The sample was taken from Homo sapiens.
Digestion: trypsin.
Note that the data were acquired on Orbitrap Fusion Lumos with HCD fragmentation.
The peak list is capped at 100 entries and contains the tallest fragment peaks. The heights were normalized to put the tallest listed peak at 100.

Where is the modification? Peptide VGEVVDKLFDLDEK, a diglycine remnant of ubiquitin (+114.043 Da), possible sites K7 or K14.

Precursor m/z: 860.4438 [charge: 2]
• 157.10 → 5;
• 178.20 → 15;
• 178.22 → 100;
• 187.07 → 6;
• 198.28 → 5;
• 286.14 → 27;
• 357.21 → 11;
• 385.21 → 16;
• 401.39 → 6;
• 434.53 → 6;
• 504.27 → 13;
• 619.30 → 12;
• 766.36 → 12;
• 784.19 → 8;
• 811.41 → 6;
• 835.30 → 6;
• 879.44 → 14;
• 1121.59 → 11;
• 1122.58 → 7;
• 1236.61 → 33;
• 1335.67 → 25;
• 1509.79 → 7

The answer is K7, corresponding to VGEVVDK[GG]LFDLDEK. Localization to K7 is in line with y(4) at 504.27, y(5) at 619.30 and y(7) at 879.44; localization to K14 is not.

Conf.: 99%
Peak labels: 157.10 -> b(2), 187.07 -> int GE, 286.14 -> b(3), 357.21 -> a(4), 385.21 -> b(4), 504.27 -> y(4), 619.30 -> y(5), 766.36 -> y(6), 879.44 -> y(7), 1121.59 -> y(8), 1236.61 -> y(9), 1335.67 -> y(10)